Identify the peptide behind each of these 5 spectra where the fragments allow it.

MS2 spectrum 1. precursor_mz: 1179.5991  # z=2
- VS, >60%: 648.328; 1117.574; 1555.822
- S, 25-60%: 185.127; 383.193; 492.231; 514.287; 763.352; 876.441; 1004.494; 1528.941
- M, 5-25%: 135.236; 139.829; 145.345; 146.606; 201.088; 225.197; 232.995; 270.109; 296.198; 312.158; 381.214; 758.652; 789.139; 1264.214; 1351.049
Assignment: LAESLSSDPEVLLQIDGVTEDK
Conf.: probable, 90%
Modifications: none; Share of listed intensity explained: 61%
Matched peaks:
m/z 492.231: y4+
m/z 648.328: y6+ +GV
m/z 763.352: y7+ +D
m/z 876.441: y8+ +I
m/z 1004.494: y9+ +Q
m/z 1117.574: y10+ +L
m/z 1555.822: y14+
m/z 185.127: b2+ +LA
m/z 514.287: b5+ +ESL
m/z 383.193: b4-H2O+
m/z 201.088: internal AE

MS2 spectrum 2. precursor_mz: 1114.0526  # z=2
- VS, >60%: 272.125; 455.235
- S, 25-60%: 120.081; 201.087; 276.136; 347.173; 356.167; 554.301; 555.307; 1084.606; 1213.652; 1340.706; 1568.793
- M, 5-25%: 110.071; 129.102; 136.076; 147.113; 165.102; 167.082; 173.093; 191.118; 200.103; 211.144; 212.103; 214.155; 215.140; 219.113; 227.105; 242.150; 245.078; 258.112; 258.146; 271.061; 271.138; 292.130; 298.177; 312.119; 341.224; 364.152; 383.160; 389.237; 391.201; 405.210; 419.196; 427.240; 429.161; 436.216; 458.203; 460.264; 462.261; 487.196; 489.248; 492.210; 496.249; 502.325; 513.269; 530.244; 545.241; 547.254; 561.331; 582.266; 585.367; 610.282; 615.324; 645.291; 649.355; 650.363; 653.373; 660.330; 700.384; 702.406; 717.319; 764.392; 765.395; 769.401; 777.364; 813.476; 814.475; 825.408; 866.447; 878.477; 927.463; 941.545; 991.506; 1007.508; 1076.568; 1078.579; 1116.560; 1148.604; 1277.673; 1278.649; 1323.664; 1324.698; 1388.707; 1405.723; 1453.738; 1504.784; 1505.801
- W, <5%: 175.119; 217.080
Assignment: AEAFQLYQEAAQLDM(+15.99)LLEK
Conf.: secure, 99%
Modifications: oxidation on M15; Share of listed intensity explained: 30%
Matched peaks:
m/z 147.113: y1+ +K
m/z 389.237: y3+ +LE
m/z 502.325: y4+ +L
m/z 649.355: y5+ +M(+15.99)
m/z 764.392: y6+ +D
m/z 1076.568: y9+ +AQL
m/z 201.087: b2+ +AE
m/z 272.125: b3+ +A
m/z 419.196: b4+ +F
m/z 547.254: b5+ +Q
m/z 660.330: b6+ +L
m/z 129.102: y1-H2O+
m/z 258.146: y2-H2O+
m/z 585.367: y5-CH4SO+
m/z 813.476: y7-CH4SO+
m/z 1340.706: y12-CH4SO+
m/z 173.093: a2+
m/z 391.201: a4+
m/z 347.173: internal AFQ
m/z 492.210: internal YQEA
m/z 120.081: immonium F
m/z 136.076: immonium Y

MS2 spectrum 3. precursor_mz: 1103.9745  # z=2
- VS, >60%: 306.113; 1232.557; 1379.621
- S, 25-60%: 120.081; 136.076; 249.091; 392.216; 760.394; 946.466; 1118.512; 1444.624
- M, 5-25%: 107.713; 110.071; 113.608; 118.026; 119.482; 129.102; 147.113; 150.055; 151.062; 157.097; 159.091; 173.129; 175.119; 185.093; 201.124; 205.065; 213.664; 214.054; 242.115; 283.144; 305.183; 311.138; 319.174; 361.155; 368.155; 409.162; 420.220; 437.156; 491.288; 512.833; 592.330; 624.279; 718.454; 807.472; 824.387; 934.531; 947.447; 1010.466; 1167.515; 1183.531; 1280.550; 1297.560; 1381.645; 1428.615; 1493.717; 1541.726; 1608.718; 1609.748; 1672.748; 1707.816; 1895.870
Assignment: TM(+15.99)GMVDIFNGDADLSGM(+15.99)TGSR
Conf.: probable, 90%
Modifications: oxidation on M2 and oxidation on M17; Share of listed intensity explained: 49%
Matched peaks:
m/z 175.119: y1+ +R
m/z 319.174: y3+ +GS
m/z 420.220: y4+ +T
m/z 624.279: y6+ +GM(+15.99)
m/z 824.387: y8+ +LS
m/z 1010.466: y10+ +AD
m/z 249.091: b2+ +TM(+15.99)
m/z 306.113: b3+ +G
m/z 437.156: b4+ +M
m/z 760.394: y8-CH4SO+
m/z 946.466: y10-CH4SO+
m/z 1118.512: y12-CH4SO+
m/z 1232.557: y13-CH4SO+
m/z 1379.621: y14-CH4SO+
m/z 185.093: b2-CH4SO+
m/z 242.115: b3-CH4SO+
m/z 409.162: a4+
m/z 120.081: immonium F

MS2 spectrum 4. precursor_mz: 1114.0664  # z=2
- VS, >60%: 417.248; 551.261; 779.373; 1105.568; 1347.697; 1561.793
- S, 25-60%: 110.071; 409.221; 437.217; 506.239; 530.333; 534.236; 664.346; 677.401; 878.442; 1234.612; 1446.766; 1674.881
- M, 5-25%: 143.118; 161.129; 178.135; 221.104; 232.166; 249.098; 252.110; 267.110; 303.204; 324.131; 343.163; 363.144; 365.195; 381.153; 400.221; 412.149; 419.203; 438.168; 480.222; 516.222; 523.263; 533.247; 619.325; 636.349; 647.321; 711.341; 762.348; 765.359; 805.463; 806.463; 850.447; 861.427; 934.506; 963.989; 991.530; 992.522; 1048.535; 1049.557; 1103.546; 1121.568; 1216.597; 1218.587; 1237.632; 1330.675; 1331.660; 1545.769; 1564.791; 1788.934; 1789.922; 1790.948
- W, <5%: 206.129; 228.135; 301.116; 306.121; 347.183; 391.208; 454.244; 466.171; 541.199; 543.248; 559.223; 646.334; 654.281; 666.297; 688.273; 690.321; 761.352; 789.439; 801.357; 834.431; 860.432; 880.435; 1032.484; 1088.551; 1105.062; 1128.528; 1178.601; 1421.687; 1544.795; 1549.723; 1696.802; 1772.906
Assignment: IDWNHITLENISSGSSLNVK
Conf.: probable, 90%
Modifications: none; Share of listed intensity explained: 29%
Matched peaks:
m/z 878.442: y9+
m/z 991.530: y10+ +I
m/z 1105.568: y11+ +N
m/z 1234.612: y12+ +E
m/z 1347.697: y13+ +L
m/z 666.297: b5+
m/z 779.373: b6+ +I
m/z 860.432: y9-H2O+
m/z 861.427: y9-NH3+
m/z 1088.551: y11-NH3+
m/z 1216.597: y12-H2O+
m/z 1330.675: y13-NH3+
m/z 1544.795: y15-NH3+
m/z 762.348: b6-NH3+
m/z 1218.587: b10-H2O+
m/z 1331.660: b11-H2O+
m/z 1032.484: b19-NH3++
m/z 1105.062: precursor-H2O++
m/z 110.071: immonium H

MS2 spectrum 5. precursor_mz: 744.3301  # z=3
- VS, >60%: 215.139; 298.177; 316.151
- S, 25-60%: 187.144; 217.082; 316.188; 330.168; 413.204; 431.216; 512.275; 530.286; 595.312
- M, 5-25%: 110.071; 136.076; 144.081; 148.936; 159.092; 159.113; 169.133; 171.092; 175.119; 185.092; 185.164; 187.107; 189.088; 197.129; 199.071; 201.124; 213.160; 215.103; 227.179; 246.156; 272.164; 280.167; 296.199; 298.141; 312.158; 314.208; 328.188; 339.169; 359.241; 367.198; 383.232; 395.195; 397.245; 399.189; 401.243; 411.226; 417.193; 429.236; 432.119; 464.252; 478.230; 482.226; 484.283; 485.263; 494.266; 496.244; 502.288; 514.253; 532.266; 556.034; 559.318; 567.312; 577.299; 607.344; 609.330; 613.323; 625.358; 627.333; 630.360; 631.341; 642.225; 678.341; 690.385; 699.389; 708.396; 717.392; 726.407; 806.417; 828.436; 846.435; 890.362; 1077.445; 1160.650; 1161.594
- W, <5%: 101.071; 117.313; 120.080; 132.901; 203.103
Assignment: unknown

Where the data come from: The specimen is from Homo sapiens. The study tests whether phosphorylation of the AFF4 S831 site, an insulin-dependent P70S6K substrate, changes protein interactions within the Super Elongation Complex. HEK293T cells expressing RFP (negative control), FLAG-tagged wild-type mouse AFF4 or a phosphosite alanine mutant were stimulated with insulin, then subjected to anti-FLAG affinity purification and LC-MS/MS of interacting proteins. Digested with trypsin. Instrument of acquisition: Orbitrap Fusion Lumos. Processing: isotope clusters collapsed and converted to charge 1; other peaks left as measured.